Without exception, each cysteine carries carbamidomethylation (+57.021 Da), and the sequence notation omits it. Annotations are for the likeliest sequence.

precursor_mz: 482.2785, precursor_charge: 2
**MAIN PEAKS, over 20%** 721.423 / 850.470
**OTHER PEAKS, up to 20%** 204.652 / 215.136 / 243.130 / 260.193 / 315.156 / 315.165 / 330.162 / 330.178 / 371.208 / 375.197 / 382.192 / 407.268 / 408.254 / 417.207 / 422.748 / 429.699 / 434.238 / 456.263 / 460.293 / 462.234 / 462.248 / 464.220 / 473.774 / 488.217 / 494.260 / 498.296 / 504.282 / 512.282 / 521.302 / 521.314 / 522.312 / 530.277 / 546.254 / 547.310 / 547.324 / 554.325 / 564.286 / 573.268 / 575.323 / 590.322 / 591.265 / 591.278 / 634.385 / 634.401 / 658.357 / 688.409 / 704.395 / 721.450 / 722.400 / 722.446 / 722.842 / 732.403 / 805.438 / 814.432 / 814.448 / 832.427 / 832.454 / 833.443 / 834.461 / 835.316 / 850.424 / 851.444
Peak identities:
260.193 y2 +IK
407.268 y3 +F
521.302 y4 +N
634.385 y5 +L
721.423 y6 +S
850.470 y7 +E
243.130 b2 +LE
330.162 b3 +S
504.282 y4-NH3
704.395 y6-NH3
832.454 y7-H2O
833.443 y7-NH3
215.136 a2
315.165 int. SLN
375.197 int. LNF
Best candidate: LESLNFIK
Conf.: 0.99
Calculated monoisotopic mass: 962.5437 Da; Precursor mass error: -1.3 ppm; Intensity explained: 60%; Bonds covered: 6 of 7; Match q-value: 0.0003; Protein match: Transcription regulator TrmB N-terminal domain-containing protein (NEF87_001274, A0ABY6HQY6); Location: 57-64; Organism: Candidatus Lokiarchaeum; Precursor neutral mass: 962.542 Da

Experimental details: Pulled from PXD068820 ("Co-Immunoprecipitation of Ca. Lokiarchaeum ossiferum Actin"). The sample comes from Candidatus Lokiarchaeum ossiferum. Conditions of this sample: material: formaldehyde-crosslinked cell lysate; treatment: anti-Lokiactin antibody pull-down; extract: immunoprecipitation, on-bead digest. The protein sample was treated with trypsin for digestion. Spectra from timsTOF HT.